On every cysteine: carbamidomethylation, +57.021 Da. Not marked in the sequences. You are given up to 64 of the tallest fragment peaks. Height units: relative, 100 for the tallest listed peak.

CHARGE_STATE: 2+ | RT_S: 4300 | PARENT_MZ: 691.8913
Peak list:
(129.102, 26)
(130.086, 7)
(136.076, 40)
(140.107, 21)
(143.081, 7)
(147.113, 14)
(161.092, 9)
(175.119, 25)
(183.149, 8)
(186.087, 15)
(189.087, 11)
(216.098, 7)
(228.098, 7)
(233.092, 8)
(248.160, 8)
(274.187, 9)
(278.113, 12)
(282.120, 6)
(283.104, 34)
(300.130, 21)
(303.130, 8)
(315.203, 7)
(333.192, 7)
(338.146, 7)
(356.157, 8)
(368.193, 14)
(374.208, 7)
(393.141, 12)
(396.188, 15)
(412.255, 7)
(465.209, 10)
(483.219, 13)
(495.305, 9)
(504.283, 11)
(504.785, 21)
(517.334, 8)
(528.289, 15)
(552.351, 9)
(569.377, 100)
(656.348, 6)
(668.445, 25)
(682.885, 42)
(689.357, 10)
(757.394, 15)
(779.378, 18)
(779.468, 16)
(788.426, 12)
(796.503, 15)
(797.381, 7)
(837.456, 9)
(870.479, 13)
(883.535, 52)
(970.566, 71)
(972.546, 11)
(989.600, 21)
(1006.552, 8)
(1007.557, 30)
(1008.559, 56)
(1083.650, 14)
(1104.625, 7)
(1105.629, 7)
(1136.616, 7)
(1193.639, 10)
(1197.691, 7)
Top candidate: QGNLSSQVPLK[Propionyl]R, 0.90
PTMs: propionylation on K11
Error: +0.2 ppm
Backbone bonds with an ion: 8 of 11
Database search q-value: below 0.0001
Measured neutral mass: 1381.768 Da
Order not fixed by the main ion series: Q1-G2, P9-K11
Fragment ions: y4 569.377; y8 970.566; y7 883.535; precursor-H2O^2 682.885; b3-NH3 283.104; y1 175.119; y5 668.445; b3 300.130; b4-NH3 396.188; b2 186.087; y6 796.503; y9 1083.650; b5-NH3 483.219; y4-NH3 552.351; internal-SSQ 303.130; b8-NH3 797.381; y10 1197.691; internal-SQ 216.098; b3-H2O 282.120

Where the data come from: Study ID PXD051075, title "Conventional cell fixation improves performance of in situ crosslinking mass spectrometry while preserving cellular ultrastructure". Organisms in this study: Escherichia coli and Homo sapiens. Conditions of this sample: strain: A549; material: cells; treatment: 4% formaldehyde fixation; dose: 1 mM labeling reagent; time: 30 min labeling; medium: Ham's F-12K with 10% FBS. Proteolysis was carried out with trypsin. Fragmentation was carried out by HCD, with Orbitrap Eclipse as the instrument.